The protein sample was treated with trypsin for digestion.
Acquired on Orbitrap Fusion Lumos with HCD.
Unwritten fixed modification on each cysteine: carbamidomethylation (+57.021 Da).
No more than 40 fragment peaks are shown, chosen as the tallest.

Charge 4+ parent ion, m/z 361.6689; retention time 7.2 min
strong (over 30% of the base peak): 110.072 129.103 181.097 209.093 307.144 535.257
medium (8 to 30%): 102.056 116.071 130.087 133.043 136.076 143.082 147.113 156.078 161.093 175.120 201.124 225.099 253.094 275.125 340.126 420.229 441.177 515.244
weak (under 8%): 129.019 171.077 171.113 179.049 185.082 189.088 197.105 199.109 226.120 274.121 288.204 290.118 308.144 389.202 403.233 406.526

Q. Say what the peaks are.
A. a1 (102.056), imm H (110.072), y1-H2O (129.103), y1-NH3 (130.087), imm C(cam) (133.043), y1 (147.113), internal TS-CO (161.093), internal TS-H2O (171.077), internal TS (189.088), internal SH-CO (197.105), a2 (199.109), b2-H2O (209.093), internal SH (225.099), internal HD (253.094), internal IC (274.121), y2-NH3 (290.118), y2 (307.144), internal SHD (340.126), y6^2 (389.202), y10^3 (406.526), y3 (420.229), internal TSHD (441.177), y8^2 (515.244), y4 (535.257)

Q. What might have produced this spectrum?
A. EPTSHDNKDICK, probability 0.99

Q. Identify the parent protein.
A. E3 SUMO-protein ligase RanBP2 (RANBP2, P49792), residues 1325 to 1336.